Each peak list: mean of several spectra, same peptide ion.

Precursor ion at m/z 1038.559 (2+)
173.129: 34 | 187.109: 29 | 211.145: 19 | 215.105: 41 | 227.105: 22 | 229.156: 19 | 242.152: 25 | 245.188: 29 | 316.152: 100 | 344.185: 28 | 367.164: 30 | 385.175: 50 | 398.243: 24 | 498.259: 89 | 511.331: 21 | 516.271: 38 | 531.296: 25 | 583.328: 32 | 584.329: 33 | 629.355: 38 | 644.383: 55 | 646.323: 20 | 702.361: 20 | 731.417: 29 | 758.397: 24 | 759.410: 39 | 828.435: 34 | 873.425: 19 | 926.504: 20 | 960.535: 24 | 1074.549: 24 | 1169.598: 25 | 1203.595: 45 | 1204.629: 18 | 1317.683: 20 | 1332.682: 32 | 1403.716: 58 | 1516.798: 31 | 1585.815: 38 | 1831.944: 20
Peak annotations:
y2	245.188
b2	215.105
b3	316.152
b5	516.271
b6	629.355
b7	758.397
b8	873.425
b12	1332.682
b13	1403.716
b13 2+	702.361
b14	1516.798
b17	1831.944
b4-H2O	385.175
b5-H2O	498.259
b15-H2O	1585.815
a2	187.109
PKAYA internal	531.296
PKAYAL internal	644.383
Putative peptide: DVTSLLEDPKAYALSIDLL, high, 99%
Modifications: none
Chemical formula: C94H154N20O32
Species: Escherichia coli
Order taken from the database: D1-V2, S4-L5, P9-Y12, S15-D17

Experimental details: Sample from Escherichia coli. Fragmentation: HCD.